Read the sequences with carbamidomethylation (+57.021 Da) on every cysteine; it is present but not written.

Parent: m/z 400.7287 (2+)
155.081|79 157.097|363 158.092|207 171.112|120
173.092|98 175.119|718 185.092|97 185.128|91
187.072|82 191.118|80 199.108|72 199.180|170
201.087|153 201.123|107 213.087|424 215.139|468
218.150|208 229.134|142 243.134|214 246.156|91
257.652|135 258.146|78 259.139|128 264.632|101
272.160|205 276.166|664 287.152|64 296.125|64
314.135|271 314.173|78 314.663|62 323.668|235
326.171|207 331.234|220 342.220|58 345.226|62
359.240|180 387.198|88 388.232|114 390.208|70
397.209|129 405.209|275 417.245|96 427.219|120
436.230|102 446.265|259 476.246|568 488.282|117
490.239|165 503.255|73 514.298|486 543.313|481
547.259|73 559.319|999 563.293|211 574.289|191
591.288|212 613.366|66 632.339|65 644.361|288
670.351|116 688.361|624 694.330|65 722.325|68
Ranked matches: {"GVTPDIAK": 0.50, "GVTPDLAK": 0.50}
Measured neutral mass: 799.443 Da
Assigned peaks for the leading candidate:
157.10	b2
201.12	y2-NH3
218.15	y2
258.15	b3
272.16	y5^2
314.17	y6-NH3^2
331.23	y3
446.27	y4
543.31	y5
644.36	y6
Probably co-isolated: AFRDTMAETR [z=3] - y1 175.12, y2 276.17, y3 405.21, y4 476.25, b4 490.24, b5 591.29, b6 722.33

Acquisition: Species listed for the study: Alteromonas macleodii and Ruegeria pomeroyi DSS-3. Sample details: strain: DSS-3; material: cells; medium: acetate. Digested with trypsin. MS used: Orbitrap Fusion.